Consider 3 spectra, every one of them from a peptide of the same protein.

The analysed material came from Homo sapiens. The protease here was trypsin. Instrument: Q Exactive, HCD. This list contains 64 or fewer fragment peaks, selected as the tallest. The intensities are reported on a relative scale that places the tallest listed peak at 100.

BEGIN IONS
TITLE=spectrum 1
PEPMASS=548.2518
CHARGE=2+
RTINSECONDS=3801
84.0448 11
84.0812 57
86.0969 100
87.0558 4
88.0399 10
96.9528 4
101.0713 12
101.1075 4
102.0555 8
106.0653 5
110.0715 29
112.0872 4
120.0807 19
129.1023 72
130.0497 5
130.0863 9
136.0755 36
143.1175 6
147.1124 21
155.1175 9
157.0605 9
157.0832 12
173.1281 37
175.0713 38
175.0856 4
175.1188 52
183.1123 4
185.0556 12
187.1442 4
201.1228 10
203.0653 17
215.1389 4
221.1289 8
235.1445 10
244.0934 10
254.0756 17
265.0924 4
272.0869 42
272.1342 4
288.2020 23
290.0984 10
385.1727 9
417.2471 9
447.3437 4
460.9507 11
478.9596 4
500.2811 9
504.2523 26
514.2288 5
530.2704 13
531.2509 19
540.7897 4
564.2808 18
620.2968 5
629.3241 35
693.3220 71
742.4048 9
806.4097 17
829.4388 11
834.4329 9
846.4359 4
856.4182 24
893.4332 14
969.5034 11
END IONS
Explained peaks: 84.0448 immonium E-H2O | 86.0969 immonium L/I | 88.0399 a(1)+ | 102.0555 immonium E | 112.0872 immonium R-NH3 | 173.1281 internal SI-CO | 175.0713 a(2)+ | 175.1188 y(1)+ | 183.1123 internal SI-H2O | 185.0556 b(2)-H2O+ | 201.1228 internal SI | 203.0653 b(2)+ | 272.0869 b(3)-H2O+ | 288.2020 y(2)+ | 290.0984 b(3)+ | 385.1727 b(4)-H2O+ | 417.2471 y(3)+ | 500.2811 y(4)-CH4SO+ | 564.2808 y(4)+ | 629.3241 y(5)-CH4SO+ | 693.3220 y(5)+ | 742.4048 y(6)-CH4SO+ | 806.4097 y(6)+ | 829.4388 y(7)-CH4SO+ | 893.4332 y(7)+
Sequence: DSSIEM(ox)ELR (prob. 0.99)

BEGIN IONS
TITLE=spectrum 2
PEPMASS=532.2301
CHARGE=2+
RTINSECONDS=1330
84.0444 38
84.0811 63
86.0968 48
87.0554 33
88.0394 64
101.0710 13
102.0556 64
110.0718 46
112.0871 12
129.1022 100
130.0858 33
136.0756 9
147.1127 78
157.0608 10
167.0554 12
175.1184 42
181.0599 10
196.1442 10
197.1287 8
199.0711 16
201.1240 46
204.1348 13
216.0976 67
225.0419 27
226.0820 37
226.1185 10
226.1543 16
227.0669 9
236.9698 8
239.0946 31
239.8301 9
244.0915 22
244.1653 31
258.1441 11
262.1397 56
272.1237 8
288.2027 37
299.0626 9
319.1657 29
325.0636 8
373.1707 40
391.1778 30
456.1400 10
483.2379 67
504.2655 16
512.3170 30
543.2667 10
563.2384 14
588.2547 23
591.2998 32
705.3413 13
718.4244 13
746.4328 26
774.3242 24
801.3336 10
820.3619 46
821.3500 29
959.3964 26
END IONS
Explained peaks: 84.0444 immonium E-H2O | 84.0811 immonium K-NH3 | 86.0968 immonium L/I | 87.0554 a(1)+ | 88.0394 immonium D | 102.0556 immonium E | 129.1022 y(1)-H2O+ | 130.0858 y(1)-NH3+ | 147.1127 y(1)+ | 216.0976 a(2)+ | 226.0820 b(2)-H2O+ | 227.0669 b(2)-NH3+ | 244.0915 b(2)+ | 262.1397 y(2)+ | 373.1707 y(3)-H2O+ | 391.1778 y(3)+ | 456.1400 b(4)-NH3+ | 504.2655 y(4)+ | 591.2998 y(5)+ | 705.3413 y(6)+ | 820.3619 y(7)+
Sequence: NEDNSLEDK (prob. 0.99)

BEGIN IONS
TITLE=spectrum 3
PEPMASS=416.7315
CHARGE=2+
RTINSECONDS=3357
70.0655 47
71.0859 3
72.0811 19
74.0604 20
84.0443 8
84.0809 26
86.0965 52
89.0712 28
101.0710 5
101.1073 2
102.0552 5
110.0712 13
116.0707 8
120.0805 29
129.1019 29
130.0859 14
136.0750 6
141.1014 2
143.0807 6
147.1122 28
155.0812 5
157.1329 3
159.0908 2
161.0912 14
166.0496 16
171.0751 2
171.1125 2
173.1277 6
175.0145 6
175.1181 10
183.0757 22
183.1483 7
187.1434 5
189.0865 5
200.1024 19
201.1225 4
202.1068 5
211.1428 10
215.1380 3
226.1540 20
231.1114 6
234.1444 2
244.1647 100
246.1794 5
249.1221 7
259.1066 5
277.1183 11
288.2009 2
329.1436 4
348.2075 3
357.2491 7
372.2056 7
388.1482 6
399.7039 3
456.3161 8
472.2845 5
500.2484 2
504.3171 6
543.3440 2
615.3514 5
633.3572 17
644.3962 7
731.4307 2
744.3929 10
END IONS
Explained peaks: 70.0655 immonium P | 84.0443 immonium E-H2O | 84.0809 immonium K-NH3 | 86.0965 immonium L/I | 101.0710 immonium Q | 101.1073 immonium K | 102.0552 immonium E | 120.0805 immonium F | 129.1019 y(1)-H2O+ | 130.0859 y(1)-NH3+ | 147.1122 y(1)+ | 183.0757 b(2)-NH3+ | 183.1483 internal LP-CO | 200.1024 b(2)+ | 211.1428 internal LP | 226.1540 y(2)-H2O+ | 244.1647 y(2)+ | 249.1221 internal EF-CO | 259.1066 internal EF-H2O | 277.1183 internal EF | 329.1436 b(3)+ | 357.2491 y(3)+ | 372.2056 y(6)-H2O++ | 504.3171 y(4)+ | 615.3514 y(5)-H2O+ | 633.3572 y(5)+ | 744.3929 y(6)-NH3+
Sequence: AQEFLPK (prob. 0.99)

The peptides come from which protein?
MAX gene-associated protein (MGA, Q8IWI9).